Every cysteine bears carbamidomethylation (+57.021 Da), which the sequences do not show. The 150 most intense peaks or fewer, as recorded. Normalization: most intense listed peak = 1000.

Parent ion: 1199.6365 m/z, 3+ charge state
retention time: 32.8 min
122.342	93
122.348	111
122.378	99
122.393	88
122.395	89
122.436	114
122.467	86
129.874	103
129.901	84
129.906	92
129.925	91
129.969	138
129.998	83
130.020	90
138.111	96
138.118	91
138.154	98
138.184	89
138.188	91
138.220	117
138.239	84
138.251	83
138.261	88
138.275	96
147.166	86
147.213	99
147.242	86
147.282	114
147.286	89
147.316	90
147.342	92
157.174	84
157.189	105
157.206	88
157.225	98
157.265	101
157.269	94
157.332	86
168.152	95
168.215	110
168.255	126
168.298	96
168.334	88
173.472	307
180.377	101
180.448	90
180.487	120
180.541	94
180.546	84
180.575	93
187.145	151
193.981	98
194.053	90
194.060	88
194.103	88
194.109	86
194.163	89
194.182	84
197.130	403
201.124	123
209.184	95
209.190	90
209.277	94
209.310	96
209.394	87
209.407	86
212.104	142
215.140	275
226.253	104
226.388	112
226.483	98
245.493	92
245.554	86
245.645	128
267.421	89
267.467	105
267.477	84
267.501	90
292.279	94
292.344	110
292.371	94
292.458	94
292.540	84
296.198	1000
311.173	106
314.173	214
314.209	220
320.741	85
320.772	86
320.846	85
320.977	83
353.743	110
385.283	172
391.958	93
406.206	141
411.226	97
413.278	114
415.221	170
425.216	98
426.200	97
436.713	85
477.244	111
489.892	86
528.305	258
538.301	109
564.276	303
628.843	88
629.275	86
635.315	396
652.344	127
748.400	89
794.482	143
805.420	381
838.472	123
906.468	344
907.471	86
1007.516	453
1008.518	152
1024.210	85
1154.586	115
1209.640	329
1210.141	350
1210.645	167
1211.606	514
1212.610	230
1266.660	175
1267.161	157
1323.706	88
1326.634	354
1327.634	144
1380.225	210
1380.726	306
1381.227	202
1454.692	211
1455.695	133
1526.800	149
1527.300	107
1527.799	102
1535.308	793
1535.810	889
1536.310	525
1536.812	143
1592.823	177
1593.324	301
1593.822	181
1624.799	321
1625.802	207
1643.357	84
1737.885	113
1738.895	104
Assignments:
| m/z | ion |
|---|---|
| 406.206 | y4 |
| 477.244 | y5 |
| 564.276 | y6 |
| 635.315 | y7 |
| 748.400 | y8 |
| 805.420 | y9 |
| 906.468 | y10 |
| 1007.516 | y11 |
| 1154.586 | y12 |
| 1211.606 | y13 |
| 1326.634 | y14 |
| 1454.692 | y15 |
| 1624.799 | y17 |
| 1737.885 | y18 |
| 1209.640 | y24++ |
| 1266.660 | y25++ |
| 1380.225 | y27++ |
| 1535.308 | y30++ |
| 1592.823 | y31++ |
| 215.140 | b2 |
| 314.209 | b3 |
| 413.278 | b4 |
| 528.305 | b5 |
| 838.472 | b8 |
| 1526.800 | y30-NH3++ |
| 197.130 | b2-H2O |
| 296.198 | b3-H2O |
| 187.145 | a2 |
| 385.283 | a4 |
| 201.124 | int TV |
| 212.104 | int PN |
| 311.173 | int PNV |
| 314.173 | int VVD |
| 411.226 | int VVDP |
| 415.221 | int TVVD |
| 425.216 | int PNVN |
| 426.200 | int VDPN |
| 538.301 | int PNVNL |
| 652.344 | int PNVNLN |
| 907.471 | y10 iso1 |
| 1008.518 | y11 iso1 |
| 1210.141 | y24++ iso1 |
| 1210.645 | y24++ iso2 |
| 1212.610 | y13 iso1 |
| 1267.161 | y25++ iso1 |
| 1327.634 | y14 iso1 |
| 1380.726 | y27++ iso1 |
| 1381.227 | y27++ iso2 |
| 1455.695 | y15 iso1 |
| 1527.300 | y30-NH3++ iso1 |
| 1527.799 | y30-NH3++ iso2 |
| 1535.810 | y30++ iso1 |
| 1536.310 | y30++ iso2 |
| 1536.812 | y30++ iso3 |
| 1593.324 | y31++ iso1 |
| 1593.822 | y31++ iso2 |
| 1625.802 | y17 iso1 |
| 1738.895 | y18 iso1 |
Possible identities: {"ITVVDPNVNLNPNLKEVIGLQDGFTTGLASAGSSR": 0.99}
Molecular formula: C156H258N44O53
Monoisotopic mass: 3595.8846 Da
Matched intensity: 61%
Cleavages seen: 21 of 34
Taxon: Kuenenia stuttgartiensis
Neutral mass: 3595.888 Da
Residues the ladder does not order: I1-T2, P6-V8, N9-L10, P12-V17, G19-L20, G32-R35

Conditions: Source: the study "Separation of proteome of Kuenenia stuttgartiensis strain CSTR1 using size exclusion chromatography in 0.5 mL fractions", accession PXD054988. Sample from Candidatus Kuenenia stuttgartensis. Recorded for this sample: run type: fraction series; strain: CSTR1; material: cell extract; extract: size exclusion fraction F4 (0.5 mL); fraction: F4. Digestion protease: trypsin. MS/MS on Orbitrap Fusion, fragmentation by HCD.